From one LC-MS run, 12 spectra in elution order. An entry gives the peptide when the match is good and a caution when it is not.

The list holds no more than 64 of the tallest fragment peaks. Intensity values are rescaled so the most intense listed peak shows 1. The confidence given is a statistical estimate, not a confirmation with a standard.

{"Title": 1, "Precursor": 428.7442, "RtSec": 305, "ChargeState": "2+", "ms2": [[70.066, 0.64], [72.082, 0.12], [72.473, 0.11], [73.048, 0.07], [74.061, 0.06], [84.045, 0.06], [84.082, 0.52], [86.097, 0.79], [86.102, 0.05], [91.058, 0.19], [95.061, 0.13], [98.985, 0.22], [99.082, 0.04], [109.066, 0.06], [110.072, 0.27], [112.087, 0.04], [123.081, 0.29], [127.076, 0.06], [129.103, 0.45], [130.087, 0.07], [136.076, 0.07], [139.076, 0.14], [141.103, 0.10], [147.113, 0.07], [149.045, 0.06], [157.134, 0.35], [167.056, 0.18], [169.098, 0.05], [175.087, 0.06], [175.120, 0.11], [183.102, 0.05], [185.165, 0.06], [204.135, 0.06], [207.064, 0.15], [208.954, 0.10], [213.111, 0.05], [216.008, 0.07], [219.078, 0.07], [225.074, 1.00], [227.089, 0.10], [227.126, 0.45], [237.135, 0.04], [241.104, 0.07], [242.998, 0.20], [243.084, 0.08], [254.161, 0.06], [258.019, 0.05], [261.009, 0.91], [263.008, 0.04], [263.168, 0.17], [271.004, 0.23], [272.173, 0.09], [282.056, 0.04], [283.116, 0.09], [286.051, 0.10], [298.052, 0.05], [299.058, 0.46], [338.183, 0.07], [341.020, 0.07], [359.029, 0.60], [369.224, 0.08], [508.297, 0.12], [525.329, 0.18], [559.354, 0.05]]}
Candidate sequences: unidentified

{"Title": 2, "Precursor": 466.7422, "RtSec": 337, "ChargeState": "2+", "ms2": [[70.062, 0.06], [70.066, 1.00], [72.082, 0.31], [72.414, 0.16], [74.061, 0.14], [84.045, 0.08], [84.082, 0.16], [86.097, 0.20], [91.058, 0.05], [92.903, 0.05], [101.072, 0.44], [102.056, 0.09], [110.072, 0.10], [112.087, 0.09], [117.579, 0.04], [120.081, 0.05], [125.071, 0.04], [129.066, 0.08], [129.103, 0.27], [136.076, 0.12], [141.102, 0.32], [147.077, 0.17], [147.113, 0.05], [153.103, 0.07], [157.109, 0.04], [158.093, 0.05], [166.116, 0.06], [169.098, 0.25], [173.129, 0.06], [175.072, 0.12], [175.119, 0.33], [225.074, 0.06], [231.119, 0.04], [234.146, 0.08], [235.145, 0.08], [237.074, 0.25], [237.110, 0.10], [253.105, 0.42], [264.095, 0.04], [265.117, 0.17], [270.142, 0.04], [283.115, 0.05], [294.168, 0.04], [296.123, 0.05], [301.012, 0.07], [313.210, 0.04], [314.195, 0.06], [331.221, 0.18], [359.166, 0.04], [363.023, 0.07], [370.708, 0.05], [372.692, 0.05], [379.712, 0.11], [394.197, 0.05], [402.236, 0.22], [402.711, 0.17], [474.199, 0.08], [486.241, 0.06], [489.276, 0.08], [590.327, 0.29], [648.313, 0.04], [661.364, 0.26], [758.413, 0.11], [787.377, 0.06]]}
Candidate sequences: unidentified

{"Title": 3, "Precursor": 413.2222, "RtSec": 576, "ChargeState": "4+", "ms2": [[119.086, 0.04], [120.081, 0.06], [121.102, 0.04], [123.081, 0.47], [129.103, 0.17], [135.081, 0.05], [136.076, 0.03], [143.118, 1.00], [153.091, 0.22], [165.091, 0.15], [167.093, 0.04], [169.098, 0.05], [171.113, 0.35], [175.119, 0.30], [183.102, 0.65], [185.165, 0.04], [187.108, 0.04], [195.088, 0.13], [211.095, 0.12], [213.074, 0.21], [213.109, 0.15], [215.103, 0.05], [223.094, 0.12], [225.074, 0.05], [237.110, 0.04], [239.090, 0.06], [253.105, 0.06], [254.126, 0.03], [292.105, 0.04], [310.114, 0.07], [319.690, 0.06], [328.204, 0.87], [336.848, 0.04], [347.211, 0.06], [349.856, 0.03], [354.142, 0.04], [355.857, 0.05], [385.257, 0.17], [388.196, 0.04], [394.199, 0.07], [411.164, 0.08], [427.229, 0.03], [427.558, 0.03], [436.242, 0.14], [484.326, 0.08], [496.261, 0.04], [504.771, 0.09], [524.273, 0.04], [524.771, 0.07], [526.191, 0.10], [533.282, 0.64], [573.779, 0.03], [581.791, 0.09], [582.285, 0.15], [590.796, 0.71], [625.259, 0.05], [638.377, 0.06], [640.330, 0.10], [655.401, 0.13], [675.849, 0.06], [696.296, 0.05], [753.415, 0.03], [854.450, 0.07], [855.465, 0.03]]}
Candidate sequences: no confident match

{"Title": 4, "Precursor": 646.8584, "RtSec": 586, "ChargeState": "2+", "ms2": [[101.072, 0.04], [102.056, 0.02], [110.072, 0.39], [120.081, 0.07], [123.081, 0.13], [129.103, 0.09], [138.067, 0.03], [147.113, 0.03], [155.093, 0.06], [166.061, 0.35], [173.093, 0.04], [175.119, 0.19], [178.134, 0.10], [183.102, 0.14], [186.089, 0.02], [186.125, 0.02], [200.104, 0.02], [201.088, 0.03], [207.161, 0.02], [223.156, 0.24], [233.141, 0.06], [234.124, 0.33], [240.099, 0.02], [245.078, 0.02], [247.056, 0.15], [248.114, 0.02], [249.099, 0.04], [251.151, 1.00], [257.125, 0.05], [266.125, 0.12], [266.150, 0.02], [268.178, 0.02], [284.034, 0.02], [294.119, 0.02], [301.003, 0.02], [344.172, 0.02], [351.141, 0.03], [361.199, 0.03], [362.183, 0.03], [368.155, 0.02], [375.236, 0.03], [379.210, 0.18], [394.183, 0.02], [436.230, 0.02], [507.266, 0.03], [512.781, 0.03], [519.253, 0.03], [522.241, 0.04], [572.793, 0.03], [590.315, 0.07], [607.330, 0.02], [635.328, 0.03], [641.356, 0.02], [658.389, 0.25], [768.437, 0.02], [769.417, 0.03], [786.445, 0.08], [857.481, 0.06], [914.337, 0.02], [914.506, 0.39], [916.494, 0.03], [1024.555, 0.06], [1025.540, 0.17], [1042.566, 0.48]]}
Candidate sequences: no confident match

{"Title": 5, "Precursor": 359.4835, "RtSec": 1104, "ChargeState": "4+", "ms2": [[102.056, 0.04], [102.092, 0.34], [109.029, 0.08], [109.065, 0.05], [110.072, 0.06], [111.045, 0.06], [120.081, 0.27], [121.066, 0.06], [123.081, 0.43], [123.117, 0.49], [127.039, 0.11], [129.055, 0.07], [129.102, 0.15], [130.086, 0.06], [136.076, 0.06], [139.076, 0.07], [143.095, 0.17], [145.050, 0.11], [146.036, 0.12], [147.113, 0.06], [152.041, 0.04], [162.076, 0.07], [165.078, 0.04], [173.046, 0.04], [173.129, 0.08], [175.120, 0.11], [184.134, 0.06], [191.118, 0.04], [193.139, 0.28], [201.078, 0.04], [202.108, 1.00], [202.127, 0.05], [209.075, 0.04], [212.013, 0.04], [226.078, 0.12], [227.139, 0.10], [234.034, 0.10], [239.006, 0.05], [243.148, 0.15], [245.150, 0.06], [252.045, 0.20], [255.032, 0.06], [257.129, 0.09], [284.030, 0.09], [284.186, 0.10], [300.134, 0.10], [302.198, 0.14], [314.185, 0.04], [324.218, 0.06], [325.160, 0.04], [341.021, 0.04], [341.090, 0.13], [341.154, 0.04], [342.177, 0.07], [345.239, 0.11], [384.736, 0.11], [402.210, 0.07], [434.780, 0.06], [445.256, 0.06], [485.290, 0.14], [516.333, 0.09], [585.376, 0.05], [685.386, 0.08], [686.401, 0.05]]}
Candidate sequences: not identified

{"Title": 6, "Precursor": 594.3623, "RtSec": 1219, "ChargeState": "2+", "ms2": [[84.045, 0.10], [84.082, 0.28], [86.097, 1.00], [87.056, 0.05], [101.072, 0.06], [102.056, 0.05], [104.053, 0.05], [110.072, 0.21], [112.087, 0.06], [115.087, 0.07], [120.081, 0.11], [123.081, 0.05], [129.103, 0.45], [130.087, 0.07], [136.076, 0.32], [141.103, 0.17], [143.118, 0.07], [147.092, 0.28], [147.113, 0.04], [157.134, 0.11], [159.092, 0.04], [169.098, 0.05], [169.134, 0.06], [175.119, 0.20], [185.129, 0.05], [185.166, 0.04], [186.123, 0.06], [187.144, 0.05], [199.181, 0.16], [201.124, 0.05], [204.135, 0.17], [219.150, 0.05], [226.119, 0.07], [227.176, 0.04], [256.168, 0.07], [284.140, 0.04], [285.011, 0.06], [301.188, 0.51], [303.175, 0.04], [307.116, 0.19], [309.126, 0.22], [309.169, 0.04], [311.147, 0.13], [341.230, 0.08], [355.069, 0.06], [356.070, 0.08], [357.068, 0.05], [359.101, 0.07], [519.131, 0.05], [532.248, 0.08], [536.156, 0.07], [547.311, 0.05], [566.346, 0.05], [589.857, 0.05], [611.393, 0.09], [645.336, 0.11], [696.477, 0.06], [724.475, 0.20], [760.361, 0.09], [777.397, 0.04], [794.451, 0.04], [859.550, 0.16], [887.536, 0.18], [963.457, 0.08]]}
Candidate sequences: none found

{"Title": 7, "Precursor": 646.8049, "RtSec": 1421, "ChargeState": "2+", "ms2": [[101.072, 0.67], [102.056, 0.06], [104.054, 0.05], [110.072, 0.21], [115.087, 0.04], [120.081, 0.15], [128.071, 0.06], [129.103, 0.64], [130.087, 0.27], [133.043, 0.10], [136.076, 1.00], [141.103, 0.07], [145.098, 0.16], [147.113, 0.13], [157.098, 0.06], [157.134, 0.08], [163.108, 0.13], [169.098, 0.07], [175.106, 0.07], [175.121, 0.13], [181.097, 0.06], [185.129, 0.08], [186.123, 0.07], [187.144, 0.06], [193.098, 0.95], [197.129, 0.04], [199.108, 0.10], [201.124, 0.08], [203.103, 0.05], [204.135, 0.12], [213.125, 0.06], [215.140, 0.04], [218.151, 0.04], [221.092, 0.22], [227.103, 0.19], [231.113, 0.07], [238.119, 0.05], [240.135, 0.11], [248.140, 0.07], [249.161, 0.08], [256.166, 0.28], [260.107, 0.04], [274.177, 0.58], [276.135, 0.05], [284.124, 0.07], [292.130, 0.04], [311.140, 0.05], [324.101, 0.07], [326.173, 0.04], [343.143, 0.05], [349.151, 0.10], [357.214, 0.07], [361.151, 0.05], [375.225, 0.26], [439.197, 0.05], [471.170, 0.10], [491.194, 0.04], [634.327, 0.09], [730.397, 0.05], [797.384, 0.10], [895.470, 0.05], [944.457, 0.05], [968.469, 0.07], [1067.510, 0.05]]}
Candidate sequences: not identified

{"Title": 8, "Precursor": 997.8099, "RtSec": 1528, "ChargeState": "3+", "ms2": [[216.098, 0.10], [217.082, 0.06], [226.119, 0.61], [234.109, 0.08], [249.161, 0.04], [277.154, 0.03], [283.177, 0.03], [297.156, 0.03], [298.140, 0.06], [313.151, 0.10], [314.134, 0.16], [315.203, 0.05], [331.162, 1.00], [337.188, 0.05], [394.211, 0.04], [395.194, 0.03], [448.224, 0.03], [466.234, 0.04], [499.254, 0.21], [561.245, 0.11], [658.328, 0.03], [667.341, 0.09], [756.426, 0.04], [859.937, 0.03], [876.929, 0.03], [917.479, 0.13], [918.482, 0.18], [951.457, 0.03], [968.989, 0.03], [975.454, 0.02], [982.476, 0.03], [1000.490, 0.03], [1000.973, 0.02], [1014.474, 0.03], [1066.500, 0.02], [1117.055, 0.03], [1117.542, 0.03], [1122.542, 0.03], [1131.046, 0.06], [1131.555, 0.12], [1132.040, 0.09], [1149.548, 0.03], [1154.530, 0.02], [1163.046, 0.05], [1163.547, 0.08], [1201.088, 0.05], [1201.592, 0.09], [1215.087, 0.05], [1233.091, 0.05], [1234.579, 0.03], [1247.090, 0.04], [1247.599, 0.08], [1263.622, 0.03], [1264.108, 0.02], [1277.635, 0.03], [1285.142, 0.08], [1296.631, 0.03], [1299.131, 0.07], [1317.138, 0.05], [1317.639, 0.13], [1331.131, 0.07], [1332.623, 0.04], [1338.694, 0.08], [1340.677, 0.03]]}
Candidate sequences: no reliable match

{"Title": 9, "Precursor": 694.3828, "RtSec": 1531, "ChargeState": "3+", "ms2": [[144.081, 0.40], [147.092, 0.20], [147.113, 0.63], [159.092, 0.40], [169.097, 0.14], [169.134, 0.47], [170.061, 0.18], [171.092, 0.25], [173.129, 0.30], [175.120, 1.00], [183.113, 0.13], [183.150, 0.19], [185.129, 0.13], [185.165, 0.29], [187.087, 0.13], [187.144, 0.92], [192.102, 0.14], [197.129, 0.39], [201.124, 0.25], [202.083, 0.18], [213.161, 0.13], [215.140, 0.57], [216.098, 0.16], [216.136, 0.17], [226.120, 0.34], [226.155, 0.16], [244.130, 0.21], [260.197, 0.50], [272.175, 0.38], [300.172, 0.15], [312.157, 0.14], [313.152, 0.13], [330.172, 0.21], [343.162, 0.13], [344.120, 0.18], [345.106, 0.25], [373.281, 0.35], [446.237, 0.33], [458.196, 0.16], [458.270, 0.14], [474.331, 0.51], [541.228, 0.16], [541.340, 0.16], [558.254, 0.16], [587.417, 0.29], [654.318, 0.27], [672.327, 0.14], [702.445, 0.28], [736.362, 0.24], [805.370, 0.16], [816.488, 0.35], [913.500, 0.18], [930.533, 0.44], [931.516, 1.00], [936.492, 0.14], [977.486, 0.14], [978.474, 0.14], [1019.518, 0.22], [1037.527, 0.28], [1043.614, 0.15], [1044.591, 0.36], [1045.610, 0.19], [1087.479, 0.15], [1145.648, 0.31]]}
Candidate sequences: not identified

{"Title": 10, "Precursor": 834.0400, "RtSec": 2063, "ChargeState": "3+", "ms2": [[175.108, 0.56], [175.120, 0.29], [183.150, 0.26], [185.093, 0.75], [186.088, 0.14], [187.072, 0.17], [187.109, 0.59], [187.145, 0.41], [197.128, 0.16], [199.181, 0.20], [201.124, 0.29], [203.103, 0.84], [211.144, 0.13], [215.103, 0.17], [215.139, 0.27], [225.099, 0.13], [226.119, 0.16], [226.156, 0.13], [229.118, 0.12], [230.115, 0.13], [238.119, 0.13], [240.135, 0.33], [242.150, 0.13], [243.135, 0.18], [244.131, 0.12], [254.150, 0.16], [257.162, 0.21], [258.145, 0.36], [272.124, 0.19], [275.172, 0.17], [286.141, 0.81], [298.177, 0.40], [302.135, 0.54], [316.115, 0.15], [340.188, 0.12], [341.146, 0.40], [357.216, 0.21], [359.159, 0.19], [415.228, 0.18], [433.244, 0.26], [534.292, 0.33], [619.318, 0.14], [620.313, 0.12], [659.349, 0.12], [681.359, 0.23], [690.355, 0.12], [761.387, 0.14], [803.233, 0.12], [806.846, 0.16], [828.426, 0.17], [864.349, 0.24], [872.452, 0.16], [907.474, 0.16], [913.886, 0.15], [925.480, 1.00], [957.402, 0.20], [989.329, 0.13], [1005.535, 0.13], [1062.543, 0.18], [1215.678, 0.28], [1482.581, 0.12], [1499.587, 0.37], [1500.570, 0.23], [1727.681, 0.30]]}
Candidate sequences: unassigned

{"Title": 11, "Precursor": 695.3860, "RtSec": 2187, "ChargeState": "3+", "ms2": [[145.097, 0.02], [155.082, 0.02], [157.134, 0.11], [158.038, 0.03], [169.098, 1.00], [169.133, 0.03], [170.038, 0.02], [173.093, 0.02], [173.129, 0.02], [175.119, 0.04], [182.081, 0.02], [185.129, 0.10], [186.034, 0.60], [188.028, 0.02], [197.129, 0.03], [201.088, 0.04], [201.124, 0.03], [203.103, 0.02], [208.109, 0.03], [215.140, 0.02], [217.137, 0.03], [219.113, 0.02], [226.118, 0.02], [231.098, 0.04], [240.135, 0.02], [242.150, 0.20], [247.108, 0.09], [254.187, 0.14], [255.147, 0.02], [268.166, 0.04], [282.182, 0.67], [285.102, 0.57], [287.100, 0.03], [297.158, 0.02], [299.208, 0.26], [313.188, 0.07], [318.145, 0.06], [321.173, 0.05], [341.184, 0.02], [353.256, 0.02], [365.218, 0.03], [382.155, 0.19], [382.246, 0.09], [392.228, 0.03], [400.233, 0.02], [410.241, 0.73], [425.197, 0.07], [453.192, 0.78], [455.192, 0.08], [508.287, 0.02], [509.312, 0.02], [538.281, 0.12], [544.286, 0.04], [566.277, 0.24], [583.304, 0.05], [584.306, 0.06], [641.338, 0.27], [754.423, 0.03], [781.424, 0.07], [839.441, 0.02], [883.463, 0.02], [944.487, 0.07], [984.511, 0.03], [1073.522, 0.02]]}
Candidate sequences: not identified

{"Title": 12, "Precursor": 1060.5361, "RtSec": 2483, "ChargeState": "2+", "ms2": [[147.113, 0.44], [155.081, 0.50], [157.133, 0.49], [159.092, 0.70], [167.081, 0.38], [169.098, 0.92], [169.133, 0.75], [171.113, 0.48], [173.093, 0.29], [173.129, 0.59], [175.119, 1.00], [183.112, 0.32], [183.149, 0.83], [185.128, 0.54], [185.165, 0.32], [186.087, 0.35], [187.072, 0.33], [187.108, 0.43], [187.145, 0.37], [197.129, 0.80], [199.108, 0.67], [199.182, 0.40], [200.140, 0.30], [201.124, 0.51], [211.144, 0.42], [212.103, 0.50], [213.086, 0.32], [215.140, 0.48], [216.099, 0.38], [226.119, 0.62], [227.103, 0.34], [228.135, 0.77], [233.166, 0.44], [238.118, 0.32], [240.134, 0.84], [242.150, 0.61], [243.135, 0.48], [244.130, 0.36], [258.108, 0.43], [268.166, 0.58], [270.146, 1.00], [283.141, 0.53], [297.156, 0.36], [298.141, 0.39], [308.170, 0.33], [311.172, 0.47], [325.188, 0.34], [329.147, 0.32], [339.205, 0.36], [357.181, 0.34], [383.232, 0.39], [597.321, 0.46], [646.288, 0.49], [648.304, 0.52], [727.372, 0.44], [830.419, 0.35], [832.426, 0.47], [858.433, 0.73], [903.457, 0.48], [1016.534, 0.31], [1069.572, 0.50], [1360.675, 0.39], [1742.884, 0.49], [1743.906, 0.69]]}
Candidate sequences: unidentified

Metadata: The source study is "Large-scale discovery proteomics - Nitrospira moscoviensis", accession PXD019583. The material is from Nitrospira moscoviensis. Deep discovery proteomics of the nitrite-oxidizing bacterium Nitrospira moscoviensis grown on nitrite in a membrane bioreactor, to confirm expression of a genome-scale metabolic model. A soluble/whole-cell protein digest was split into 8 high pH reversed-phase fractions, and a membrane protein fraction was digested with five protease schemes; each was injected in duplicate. Sample conditions: strain: M-1; genome: NZ_CP011801.1; material: cells; medium: NOB mineral salts medium with nitrite; setting: membrane bioreactor, steady state; extract: membrane protein fraction (DDM solubilised). The digest was prepared with trypsin. Instrument | Q Exactive.